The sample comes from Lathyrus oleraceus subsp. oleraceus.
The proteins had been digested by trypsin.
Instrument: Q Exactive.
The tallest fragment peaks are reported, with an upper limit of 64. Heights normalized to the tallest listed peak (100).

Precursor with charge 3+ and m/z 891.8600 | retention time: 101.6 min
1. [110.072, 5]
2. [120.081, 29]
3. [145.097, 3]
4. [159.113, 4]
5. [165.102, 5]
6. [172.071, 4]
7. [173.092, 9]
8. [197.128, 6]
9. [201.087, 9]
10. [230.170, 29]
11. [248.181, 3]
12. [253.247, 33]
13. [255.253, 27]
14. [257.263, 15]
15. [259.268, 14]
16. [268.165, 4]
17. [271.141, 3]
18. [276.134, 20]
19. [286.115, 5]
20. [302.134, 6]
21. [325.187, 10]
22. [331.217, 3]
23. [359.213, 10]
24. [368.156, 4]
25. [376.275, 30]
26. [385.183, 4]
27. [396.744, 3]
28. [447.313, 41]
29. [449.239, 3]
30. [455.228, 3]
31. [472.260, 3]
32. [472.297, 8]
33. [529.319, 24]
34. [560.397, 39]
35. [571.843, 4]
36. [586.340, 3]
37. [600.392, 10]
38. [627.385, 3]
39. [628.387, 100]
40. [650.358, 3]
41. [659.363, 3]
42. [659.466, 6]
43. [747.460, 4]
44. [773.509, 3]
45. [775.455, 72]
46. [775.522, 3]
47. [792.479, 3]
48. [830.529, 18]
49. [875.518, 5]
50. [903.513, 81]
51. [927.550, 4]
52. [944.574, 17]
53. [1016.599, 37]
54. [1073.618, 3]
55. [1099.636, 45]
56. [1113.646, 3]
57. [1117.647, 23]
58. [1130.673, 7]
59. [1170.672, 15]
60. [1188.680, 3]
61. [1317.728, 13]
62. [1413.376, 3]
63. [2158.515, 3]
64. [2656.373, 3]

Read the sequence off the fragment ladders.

With m/z 891.8600 and charge 3+, the precursor has a neutral mass of 2672.558 Da.

The y series is read from the C-terminus and starts from water plus a proton (19.018):
y1 376.275: +357.257 = K(+229.16)
y2 447.313: +71.038 = A
y3 560.397: +113.084 = L/I
y4 659.466: +99.069 = V
y5 773.509: +114.043 = N
y6 830.529: +57.020 = G
y7 944.574: +114.045 = N
y ion 1130.673: +186.099 = a gap that may be W, or S + V (this step gives no order)
Going from the last y ion to the whole peptide (MH+): 1542.89 = an unassigned stretch

In the b series, reading runs from the N-terminus and begins at a proton (1.007):
b1 359.213: +358.206 = E with the terminal +229.16
b2 472.297: +113.084 = L/I
b3 529.319: +57.022 = G
b4 628.387: +99.068 = V
b5 775.455: +147.068 = F
b6 903.513: +128.058 = Q
b7 1016.599: +113.086 = L/I
b8 1117.647: +101.048 = T
b9 1188.680: +71.033 = A
b10 1317.728: +129.048 = E

The complement of y 1130.673 lies 226.17 from b 1317.728: tentatively L/I + L/I

Together the steps give [+229.1629]-ELGVFQLTAE<gap 226.17><gap 186.099>NGNVLAK[+229.1629], with each open stretch written as its mass. L = Leu or Ile.

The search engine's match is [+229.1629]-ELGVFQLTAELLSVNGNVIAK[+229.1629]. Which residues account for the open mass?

- LL: calculated 226.168, observed 226.17
- SV: calculated 186.100, observed 186.099
Its calculated mass is 2672.552 Da, and the precursor gives 2672.558.

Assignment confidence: very high
Assignments:
ion	m/z
y1 +K[+229.1629]	376.275
y2 +A	447.313
y3 +I	560.397
y4 +V	659.466
y5 +N	773.509
y6 +G	830.529
y7 +N	944.574
y9 +SV	1130.673
b1 +[+229.1629]-E	359.213
b2 +L	472.297
b3 +G	529.319
b4 +V	628.387
b5 +F	775.455
b6 +Q	903.513
b7 +L	1016.599
b8 +T	1117.647
b9 +A	1188.680
b10 +E	1317.728
y7-NH3	927.550
y9-NH3	1113.646
b8-H2O	1099.636
b9-H2O	1170.672
a1	331.217
a4	600.392
a5	747.460
a6	875.518
int TA-CO	145.097
int NG	172.071
int TA	173.092
int AE	201.087
int VNG	271.141
int FQ	276.134
int NGN	286.115
int TAE	302.134
int VNGN	385.183
immonium F	120.081
whole tag	230.170